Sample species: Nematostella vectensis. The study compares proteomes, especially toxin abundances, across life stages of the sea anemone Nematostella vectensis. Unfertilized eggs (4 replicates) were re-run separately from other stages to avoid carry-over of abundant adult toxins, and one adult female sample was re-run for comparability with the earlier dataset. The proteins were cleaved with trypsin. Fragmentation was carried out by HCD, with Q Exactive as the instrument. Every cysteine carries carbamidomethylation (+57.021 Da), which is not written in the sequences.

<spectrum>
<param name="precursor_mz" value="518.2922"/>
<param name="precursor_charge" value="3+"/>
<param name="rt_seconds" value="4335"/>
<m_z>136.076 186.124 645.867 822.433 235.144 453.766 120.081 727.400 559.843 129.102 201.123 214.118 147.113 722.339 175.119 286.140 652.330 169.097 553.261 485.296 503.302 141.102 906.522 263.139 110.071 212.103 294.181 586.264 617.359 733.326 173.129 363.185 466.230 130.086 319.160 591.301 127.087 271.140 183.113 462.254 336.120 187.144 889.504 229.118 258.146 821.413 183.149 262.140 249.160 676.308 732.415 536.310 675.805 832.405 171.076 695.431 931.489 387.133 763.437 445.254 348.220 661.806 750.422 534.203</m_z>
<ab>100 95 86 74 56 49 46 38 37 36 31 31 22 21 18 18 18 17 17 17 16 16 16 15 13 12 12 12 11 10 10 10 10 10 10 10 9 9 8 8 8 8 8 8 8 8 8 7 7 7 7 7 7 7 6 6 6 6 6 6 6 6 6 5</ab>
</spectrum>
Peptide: VYGDIVPNPIPGRR (almost certain)
Formula: C70H113N21O19
Explained intensity: 42%
Source protein: Succinate-semialdehyde dehydrogenase (NEMVEDRAFT_v1g162370, A7RT61)
Species: Nematostella vectensis
Measured neutral mass: 1551.855 Da
Peak assignments:
136.076 → imm. Y
175.119 → y1
235.144 → a2
263.139 → b2
286.140 → internal GDI
336.120 → internal YGD
348.220 → y6^2
445.254 → y8-17^2
453.766 → y8^2
485.296 → y4
503.302 → y9^2
559.843 → y10^2
617.359 → y11^2
645.867 → y12^2
695.431 → y6
727.400 → y13^2
889.504 → y8-17
906.522 → y8